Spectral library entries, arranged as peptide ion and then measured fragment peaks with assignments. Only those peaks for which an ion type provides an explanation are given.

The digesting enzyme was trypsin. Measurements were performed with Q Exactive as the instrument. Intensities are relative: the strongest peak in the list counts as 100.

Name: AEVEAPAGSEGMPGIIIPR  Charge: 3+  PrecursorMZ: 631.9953
141.102 3 internal-AP-CO
155.082 16 internal-PG
169.098 6 internal-AP
173.093 9 a2
175.119 4 y1
201.088 24 b2
226.119 4 internal-PAG
229.119 6 internal-EV
255.145 3 y2-NH3
268.166 9 internal-PGI
272.173 16 y2
274.105 3 internal-GSE
300.157 14 b3
313.153 3 internal-PAGS
381.252 6 internal-PGII
383.255 48 y7(2+)
385.258 14 y3
411.190 1 b4-H2O
429.199 5 b4
442.196 5 internal-PAGSE
494.338 3 internal-PGIII
498.343 30 y4
499.218 13 internal-PAGSEG
500.236 8 b5
611.429 8 y5
668.448 28 y6
697.881 7 y14(2+)
725.349 3 b8
765.502 100 y7
812.377 1 b9
896.548 3 y8
953.569 9 y9
998.447 8 b11
1082.616 3 y10
1129.491 3 b12
1226.662 5 y12
1297.704 1 y13
Posterior probability: 98%

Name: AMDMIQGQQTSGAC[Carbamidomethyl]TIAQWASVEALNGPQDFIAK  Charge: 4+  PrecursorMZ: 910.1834
313.190 8 internal-IAQ
315.146 7 internal-QW
318.113 64 b3
331.235 11 y3
386.186 18 internal-AQW
398.169 9 internal-GPQD
409.726 10 y7(2+)
421.161 8 a4
449.152 32 b4
457.222 10 internal-AQWA
478.307 10 y4
534.243 18 a5
562.240 42 b5
593.332 15 y5
690.295 39 b6
747.330 7 b7
818.446 47 y7
875.474 95 y8
972.479 26 y9-NH3
989.512 100 y9
1003.435 7 b9
1102.594 32 y10
1104.491 9 b10
1173.643 29 y11
1285.659 10 y12-NH3
1302.671 38 y12
1401.727 7 y13
1471.741 8 y14-NH3
1488.771 10 y14
1489.775 10 y14+i
Posterior probability: 99%

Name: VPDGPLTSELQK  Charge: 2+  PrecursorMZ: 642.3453
101.072 12 Q immonium
129.103 21 y1-H2O
130.087 10 y1-NH3
147.113 18 y1
169.135 16 a2
185.093 7 internal-PD-CO
197.130 8 b2
213.088 21 internal-PD
258.146 6 y2-NH3
270.108 12 internal-PDG
275.173 8 y2
312.158 6 b3
369.179 7 b4
388.258 8 y3
458.262 6 y8(2+)
480.249 6 internal-PDGPL
583.810 23 y11-H2O(2+)
592.815 100 y11(2+)
604.330 8 y5
633.346 10 precursor-H2O(2+)
705.380 14 y6
896.427 5 b9
915.521 16 y8
972.539 28 y9
1087.570 33 y10
Posterior probability: 99%

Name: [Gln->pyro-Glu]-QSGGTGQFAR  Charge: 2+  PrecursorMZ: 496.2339
74.061 12 T immonium
84.045 11 a1
101.071 5 Q immonium
115.051 5 internal-GG
131.082 10 internal-GT-CO
141.066 7 internal-GT-H2O
158.093 5 y1-NH3
159.077 15 internal-GT
171.077 11 a2
175.120 47 y1
181.062 14 b2-H2O
198.088 16 internal-GGT-H2O
199.072 13 b2
216.099 11 internal-GGT
228.098 5 a3
246.157 45 y2
256.094 13 b3
285.120 11 a4
313.116 14 b4
331.177 11 y6-H2O(2+)
359.687 31 y7-H2O(2+)
376.198 5 y3-NH3
388.198 28 y8-H2O(2+)
393.227 71 y3
396.153 26 b5-H2O
414.163 24 b5
431.717 5 y9-H2O(2+)
453.175 15 b6-H2O
487.230 14 precursor-H2O(2+)
504.258 9 y4-NH3
521.285 26 y4
561.281 14 y5-NH3
578.308 100 y5
581.235 13 b7-H2O
679.357 18 y6
718.369 5 y7-H2O
736.371 5 y7
775.387 7 y8-H2O
Posterior probability: 99%